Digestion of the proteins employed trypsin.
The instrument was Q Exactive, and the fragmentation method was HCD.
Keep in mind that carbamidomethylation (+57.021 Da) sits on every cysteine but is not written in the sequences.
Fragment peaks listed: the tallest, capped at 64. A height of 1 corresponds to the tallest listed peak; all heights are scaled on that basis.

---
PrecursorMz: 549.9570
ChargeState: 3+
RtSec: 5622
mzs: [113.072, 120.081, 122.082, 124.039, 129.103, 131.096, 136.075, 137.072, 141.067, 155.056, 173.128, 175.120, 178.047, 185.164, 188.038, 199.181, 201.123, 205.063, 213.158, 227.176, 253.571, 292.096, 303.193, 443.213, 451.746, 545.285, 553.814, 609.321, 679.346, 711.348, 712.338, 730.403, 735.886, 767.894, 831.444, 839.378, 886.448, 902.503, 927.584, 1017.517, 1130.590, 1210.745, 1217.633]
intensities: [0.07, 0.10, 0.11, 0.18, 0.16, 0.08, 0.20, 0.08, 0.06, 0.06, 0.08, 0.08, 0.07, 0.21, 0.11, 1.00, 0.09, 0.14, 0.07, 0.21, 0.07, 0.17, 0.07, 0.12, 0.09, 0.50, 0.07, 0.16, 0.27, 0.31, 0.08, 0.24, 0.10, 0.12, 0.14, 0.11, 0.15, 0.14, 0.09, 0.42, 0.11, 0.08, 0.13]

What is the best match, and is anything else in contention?
- IIGM[Oxidation]SIDATGKPCLR, 0.99

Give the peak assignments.
* 173.128 = int SI-CO
* 175.120 = y1+
* 199.181 = a2+
* 201.123 = int SI
* 205.063 = int GM[Oxidation]
* 227.176 = b2+
* 292.096 = int GM[Oxidation]S
* 451.746 = y8++
* 545.285 = y4+
* 609.321 = y11++
* 679.346 = y13-CH4SO++
* 711.348 = y13++
* 730.403 = y6+
* 735.886 = y14-CH4SO++
* 767.894 = y14++
* 831.444 = y7+
* 902.503 = y8+
* 1017.517 = y9+
* 1130.590 = y10+
* 1217.633 = y11+

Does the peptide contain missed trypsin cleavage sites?
No, none.

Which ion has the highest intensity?
The ion a2+ accounts for m/z 199.181: the first 2 residues (II), charge 1+, minus CO.